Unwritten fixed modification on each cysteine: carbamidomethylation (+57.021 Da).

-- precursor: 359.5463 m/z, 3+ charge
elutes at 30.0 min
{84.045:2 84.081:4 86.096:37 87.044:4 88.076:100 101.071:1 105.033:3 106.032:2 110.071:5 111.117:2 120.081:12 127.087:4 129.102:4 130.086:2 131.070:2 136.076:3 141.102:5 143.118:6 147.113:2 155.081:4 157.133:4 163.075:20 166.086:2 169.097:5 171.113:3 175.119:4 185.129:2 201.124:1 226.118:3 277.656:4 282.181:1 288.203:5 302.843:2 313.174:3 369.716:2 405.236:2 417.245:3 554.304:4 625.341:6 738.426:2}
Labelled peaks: 86.10 is imm L/I; 143.12 is a2; 625.34 is y5; 288.20 is y2; 110.07 is imm H; 277.66 is y4^2; 175.12 is y1; 554.30 is y4; 226.12 is internal GPA; 171.11 is b2; 417.25 is y3; 313.17 is y5^2; 738.43 is y6; 302.84 is y8^3; 405.24 is y7^2; 369.72 is y6^2; 84.05 is imm E-18; 282.18 is internal PAL
Best candidate: LGPALAHELR [secure, 99%]
Modifications: none
Precursor error: +3.0 ppm
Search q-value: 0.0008
Precursor neutral mass: 1075.617 Da
Specificity: one end was not made by the enzyme

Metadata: Cleavage enzyme: trypsin. How were the ions fragmented? By HCD.